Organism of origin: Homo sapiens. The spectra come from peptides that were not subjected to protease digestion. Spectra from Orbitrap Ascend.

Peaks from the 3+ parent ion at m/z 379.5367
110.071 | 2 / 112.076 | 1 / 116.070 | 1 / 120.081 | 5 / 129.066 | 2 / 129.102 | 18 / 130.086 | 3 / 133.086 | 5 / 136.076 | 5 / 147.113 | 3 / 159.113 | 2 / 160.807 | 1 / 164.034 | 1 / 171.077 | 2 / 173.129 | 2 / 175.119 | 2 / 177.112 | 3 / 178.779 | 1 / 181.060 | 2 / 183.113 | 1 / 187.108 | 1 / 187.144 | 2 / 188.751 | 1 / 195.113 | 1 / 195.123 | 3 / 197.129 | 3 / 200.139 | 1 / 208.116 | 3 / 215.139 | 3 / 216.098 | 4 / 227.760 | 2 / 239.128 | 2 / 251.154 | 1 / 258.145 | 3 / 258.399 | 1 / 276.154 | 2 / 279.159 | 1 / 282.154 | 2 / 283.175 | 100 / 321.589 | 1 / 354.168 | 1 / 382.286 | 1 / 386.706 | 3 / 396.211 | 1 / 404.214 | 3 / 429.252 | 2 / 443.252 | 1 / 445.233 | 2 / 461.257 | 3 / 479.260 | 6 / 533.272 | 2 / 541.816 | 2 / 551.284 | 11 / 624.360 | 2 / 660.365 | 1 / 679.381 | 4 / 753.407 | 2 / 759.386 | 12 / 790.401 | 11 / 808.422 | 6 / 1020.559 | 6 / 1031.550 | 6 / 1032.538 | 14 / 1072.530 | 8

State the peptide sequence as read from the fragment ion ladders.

At charge 3+, a precursor m/z of 379.5367 gives a neutral mass of 1135.588 Da.

y series from the C-terminal end, starting value H2O + H+ (19.018):
y1 147.113: +128.095 = K
y2 276.154: +129.041 = E
y3 404.214: +128.060 = Q
y4 551.284: +147.070 = F
y5 679.381: +128.097 = K
y6 808.422: +129.041 = E
Last y -> MH+ (whole peptide): 328.17 = a stretch of undetermined residues

From these steps alone: {328.17}EKFQEK.

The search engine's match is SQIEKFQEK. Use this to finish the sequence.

328.17: SQI, 328.175 by calculation
Total: 1135.587 Da calculated, 1135.588 Da from the precursor.

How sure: 99%
Explained peaks:
immonium F: 120.081
y1-H2O: 129.102
y1-NH3: 130.086
y1: 147.113
b2: 216.098
y2-H2O: 258.145
y2: 276.154
y3: 404.214
y7²⁺: 461.257
y4-H2O: 533.272
y4: 551.284
y5: 679.381
y6: 808.422
y8-H2O: 1031.550
y8-NH3: 1032.538